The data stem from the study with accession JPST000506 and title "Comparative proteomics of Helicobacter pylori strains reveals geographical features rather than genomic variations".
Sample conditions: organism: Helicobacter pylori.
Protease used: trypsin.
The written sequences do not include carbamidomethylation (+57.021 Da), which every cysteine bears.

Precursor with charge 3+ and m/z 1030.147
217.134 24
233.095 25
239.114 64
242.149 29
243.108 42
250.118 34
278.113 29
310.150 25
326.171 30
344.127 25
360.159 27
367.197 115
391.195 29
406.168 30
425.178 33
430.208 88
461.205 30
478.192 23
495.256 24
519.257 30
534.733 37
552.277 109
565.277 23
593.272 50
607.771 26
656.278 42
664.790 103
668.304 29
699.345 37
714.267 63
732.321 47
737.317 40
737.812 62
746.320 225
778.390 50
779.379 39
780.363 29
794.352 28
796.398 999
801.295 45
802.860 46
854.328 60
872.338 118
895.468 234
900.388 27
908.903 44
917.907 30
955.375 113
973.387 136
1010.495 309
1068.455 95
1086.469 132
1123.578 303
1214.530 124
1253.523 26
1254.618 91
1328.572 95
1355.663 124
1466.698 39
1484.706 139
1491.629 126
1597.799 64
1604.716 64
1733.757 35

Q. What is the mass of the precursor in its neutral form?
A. 3087.419 Da, i.e. (m/z − 1.00728) × 3.

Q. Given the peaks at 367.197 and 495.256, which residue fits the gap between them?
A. The observed gap, 128.059, agrees with the residue mass of glutamine (Q), 128.059.

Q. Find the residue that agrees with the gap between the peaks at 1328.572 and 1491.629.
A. Taking the difference yields 163.057, in agreement with tyrosine (Y), residue mass 163.063.

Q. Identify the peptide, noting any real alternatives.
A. THADSSDSATLQNYIETMLDVPFGQYGK
Match confidence: almost certain
Runners-up: none

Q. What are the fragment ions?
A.
233.095 internal-TM
239.114 b2
242.149 internal-LQ
243.108 internal-QN
250.118 internal-NY-CO
278.113 internal-NY
310.150 b3
360.159 internal-MLD
367.197 y3
391.195 internal-NYI
406.168 internal-QNY
425.178 b4
430.208 internal-PFGQ
461.205 internal-TMLD
478.192 b10-H2O++
495.256 y4
519.257 internal-LQNY
534.733 b11-H2O++
552.277 y5
593.272 internal-PFGQY
607.771 b12++
656.278 b13-NH3++
664.790 b13++
699.345 y6
714.267 b7
737.317 b14-H2O++
737.812 b14-NH3++
746.320 b14++
779.379 y7-NH3
794.352 b15-NH3++
796.398 y7
801.295 b8
802.860 b15++
854.328 b9-H2O
872.338 b9
895.468 y8
908.903 b17-H2O++
917.907 b17++
955.375 b10-H2O
973.387 b10
1010.495 y9
1068.455 b11-H2O
1086.469 b11
1123.578 y10
1214.530 b12
1254.618 y11
1328.572 b13
1355.663 y12
1466.698 y13-H2O
1484.706 y13
1491.629 b14
1597.799 y14
1604.716 b15
1733.757 b16